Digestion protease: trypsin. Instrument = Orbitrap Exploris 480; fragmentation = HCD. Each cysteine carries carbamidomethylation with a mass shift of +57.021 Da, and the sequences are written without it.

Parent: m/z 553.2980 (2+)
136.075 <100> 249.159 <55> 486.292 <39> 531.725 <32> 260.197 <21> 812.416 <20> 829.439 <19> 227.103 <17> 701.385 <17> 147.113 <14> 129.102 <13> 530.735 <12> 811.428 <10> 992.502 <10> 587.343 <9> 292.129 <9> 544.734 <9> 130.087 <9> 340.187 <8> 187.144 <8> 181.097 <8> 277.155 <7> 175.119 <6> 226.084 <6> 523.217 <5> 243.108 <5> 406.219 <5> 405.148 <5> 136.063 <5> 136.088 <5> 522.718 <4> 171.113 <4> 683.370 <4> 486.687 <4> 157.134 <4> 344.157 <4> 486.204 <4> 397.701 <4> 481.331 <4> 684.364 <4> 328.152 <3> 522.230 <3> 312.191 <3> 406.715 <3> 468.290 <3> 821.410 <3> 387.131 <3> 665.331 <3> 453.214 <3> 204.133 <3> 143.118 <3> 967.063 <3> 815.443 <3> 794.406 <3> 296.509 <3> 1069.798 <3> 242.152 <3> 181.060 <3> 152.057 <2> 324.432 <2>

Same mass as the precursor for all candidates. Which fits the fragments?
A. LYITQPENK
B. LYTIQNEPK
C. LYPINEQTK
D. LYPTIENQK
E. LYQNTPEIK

Best fit: E
A count of matched b and y ions gives 4 for A, 4 for B, 4 for C, 4 for D and 8 for E.

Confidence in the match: firm
Explained peaks: y1-H2O (129.102), y1-NH3 (130.087), immonium Y (136.075), y1 (147.113), int. PE (227.103), int. QN (243.108), a2 (249.159), y2 (260.197), b2 (277.155), int. YQ (292.129), int. TPE (328.152), int. PEI (340.187), int. QNT (344.157), y7-H2O(2+) (406.219), y7-NH3(2+) (406.715), y4 (486.292), y5 (587.343), y6-H2O (683.370), y6-NH3 (684.364), y6 (701.385), y7-H2O (811.428), y7-NH3 (812.416), y7 (829.439), y8 (992.502)